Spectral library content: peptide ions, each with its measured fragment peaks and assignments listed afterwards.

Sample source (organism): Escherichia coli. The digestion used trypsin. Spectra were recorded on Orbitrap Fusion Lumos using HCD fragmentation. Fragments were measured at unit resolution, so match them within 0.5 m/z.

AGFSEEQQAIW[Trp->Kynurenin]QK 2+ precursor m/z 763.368
120.1 (51) [imm(F)]; 129.2 (23) [b2 or y1-H2O]; 130.2 (9); 136.1 (12); 143.1 (8)
147.1 (17) [y1]; 171.2 (7); 174.1 (9); 175.2 (18); 199.1 (8)
212.2 (8); 213.1 (7); 217.1 (11); 240.1 (7); 244.2 (10)
257.1 (11) [y2-H2O]; 258.1 (15) [b3-H2O or y2-NH3]; 259.1 (8); 260.2 (8); 275.2 (10) [y2]
276.1 (15) [b3]; 284.2 (7); 312.2 (7); 329.2 (15); 342.2 (10)
346.2 (8); 373.3 (8); 374.2 (8); 391.2 (35); 392.2 (12)
412.2 (9); 448.2 (16) [y3-NH3]; 465.3 (11) [y3]; 476.2 (7); 477.2 (8)
504.3 (12); 649.3 (8) [y5]; 672.3 (9); 699.3 (100) [y11++]; 700.3 (45)
Assignment confidence: good, 90%